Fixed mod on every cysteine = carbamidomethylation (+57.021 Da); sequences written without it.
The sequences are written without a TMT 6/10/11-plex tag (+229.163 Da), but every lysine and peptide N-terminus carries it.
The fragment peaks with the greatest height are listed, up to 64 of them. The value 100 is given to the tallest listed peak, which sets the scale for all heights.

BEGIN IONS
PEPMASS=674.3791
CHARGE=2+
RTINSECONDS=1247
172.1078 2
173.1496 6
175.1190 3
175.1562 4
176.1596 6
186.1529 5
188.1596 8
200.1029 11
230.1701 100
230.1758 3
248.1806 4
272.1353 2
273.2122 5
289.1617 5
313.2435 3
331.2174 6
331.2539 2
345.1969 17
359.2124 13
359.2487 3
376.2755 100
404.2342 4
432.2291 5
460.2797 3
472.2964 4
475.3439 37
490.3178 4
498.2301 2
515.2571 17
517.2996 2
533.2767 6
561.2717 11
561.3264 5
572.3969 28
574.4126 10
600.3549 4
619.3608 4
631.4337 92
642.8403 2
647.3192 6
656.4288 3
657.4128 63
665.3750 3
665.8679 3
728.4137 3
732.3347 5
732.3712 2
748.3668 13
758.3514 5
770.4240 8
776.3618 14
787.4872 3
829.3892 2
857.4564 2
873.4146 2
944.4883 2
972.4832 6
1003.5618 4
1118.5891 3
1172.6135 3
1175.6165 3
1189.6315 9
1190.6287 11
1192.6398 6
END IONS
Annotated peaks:
376.2755 y1
475.3439 y2
572.3969 y3
787.4872 y5
1003.5618 y7
345.1969 b1
432.2291 b2
561.2717 b3
776.3618 b5
873.4146 b6
972.4832 b7
359.2487 y1-NH3
758.3514 b5-H2O
404.2342 a2
533.2767 a3
748.3668 a5
944.4883 a7
665.3750 prec-H2O 2+
665.8679 prec-NH3 2+
230.1701 intact tag
Ranking:
#1 DSENTPVK [confident, 99%]
Modifications: only the fixed ones | Monoisotopic mass: 1346.7447 Da | Error: -0.8 ppm | Explained intensity: 50% | From protein: SWI/SNF complex subunit SMARCC1 (SMARCC1, Q92922) | Residues whose order the peaks leave open: N4-T5

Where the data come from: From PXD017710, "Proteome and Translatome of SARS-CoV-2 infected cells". Sample species: Homo sapiens. Sample conditions: run type: fraction series; material: cells; fraction: 2. Proteins were proteolysed with trypsin. For these measurements the instrument was Q Exactive HF and fragmentation was done by HCD.